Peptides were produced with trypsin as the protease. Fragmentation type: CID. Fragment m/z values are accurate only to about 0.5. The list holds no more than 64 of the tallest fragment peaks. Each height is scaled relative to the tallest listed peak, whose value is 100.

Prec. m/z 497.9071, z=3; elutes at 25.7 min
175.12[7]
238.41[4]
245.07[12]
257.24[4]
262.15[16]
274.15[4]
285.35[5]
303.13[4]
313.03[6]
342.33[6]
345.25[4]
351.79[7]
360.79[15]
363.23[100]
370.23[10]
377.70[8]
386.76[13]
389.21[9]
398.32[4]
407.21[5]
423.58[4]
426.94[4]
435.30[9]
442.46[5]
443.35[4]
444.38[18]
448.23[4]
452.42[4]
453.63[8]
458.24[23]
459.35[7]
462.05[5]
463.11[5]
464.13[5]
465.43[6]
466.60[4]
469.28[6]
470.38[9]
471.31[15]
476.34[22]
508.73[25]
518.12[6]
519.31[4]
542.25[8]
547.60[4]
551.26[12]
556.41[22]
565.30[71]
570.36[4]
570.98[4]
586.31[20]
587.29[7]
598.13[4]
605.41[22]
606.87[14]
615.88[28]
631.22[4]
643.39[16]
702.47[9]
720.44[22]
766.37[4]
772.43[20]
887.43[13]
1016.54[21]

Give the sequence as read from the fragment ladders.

The precursor appears at m/z 497.9071 with charge 3+; its neutral mass is 1490.699 Da.

Here is the y series, read from the C-terminus and starting from water plus a proton (19.018):
y1 175.12: +156.10 = R
y2 262.15: +87.03 = S
y3 363.23: +101.08 = T
y4 476.34: +113.11 = L/I
y5 605.41: +129.07 = E
y6 720.44: +115.03 = D
Gap between the last y ion and the whole peptide (MH+): 771.27 = an unassigned stretch

b ladder, read from the N-terminal end, beginning with a proton (1.007):
b? 370.23: +369.22 = an unassigned stretch
b? 586.31: +216.08 = tentatively D + T, or E + S, order unknown
b? 643.39: +57.08 = G
b? 772.43: +129.04 = E
b? 887.43: +115.00 = D
b? 1016.54: +129.11 = E

That gives <gap 369.22><gap 216.08>GEDELTSR; these steps do not settle the rest. Read L as L or I.

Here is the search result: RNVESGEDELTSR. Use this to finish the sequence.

The gap of 369.22 is RNV, calculated 369.212.
The gap of 216.08 is ES, calculated 216.075.
Whole peptide: calculated 1490.696 Da, measured 1490.699.

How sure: 0.99
Assigned peaks: 175.12 is y1 | 262.15 is y2 | 342.33 is a3 | 345.25 is y3-H2O | 360.79 is y6 2+ | 363.23 is y3 | 370.23 is b3 | 386.76 is b7 2+ | 435.30 is b8-H2O 2+ | 444.38 is b8 2+ | 458.24 is y4-H2O | 471.31 is a4 | 476.34 is y4 | 508.73 is b9 2+ | 556.41 is b10-H2O 2+ | 565.30 is b10 2+ | 586.31 is b5 | 605.41 is y5 | 606.87 is b11-H2O 2+ | 615.88 is b11 2+ | 643.39 is b6 | 720.44 is y6 | 772.43 is b7 | 887.43 is b8 | 1016.54 is b9